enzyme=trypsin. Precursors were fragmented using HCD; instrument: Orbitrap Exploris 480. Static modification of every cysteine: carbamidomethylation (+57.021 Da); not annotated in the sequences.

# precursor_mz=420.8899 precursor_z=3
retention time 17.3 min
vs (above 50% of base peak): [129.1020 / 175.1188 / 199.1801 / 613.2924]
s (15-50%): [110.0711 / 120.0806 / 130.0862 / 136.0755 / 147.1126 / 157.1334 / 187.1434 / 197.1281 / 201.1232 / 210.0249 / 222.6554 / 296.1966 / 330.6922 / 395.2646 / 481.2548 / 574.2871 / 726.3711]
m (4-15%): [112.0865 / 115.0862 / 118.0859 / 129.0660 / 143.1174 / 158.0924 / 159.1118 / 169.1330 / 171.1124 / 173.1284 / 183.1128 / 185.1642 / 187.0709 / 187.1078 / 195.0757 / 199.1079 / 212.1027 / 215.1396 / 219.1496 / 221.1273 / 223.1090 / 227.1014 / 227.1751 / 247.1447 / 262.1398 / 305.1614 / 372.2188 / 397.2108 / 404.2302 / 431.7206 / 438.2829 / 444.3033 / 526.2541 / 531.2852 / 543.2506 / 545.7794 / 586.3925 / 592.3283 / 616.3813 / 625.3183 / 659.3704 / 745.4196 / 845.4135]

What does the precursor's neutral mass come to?
Mass (neutral) 1259.648 Da, computed as (m/z − 1.00728) × 3.

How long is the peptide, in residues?
Residue count: 11.

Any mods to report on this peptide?
None to report.

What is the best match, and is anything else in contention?
LGEVSDTDIRR - 99%

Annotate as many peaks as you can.
112.0865 = R-NH3 immonium, 143.1174 = a2, 158.0924 = y1-NH3, 171.1124 = b2, 175.1188 = y1, 222.6554 = y3++, 330.6922 = y5++, 431.7206 = y7++, 444.3033 = y3, 481.2548 = y8++, 545.7794 = y9++, 574.2871 = y10++, 845.4135 = y7-NH3

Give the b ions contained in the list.
b2.

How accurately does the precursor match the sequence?
The calculated m/z comes out at 420.8896, for an error of +0.7 ppm.

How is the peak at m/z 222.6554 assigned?
Assignment for m/z 222.6554: y3++, i.e. the last 3 residues (IRR), charge 2+.

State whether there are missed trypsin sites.
Cleavage was missed after R10, for a total of 1.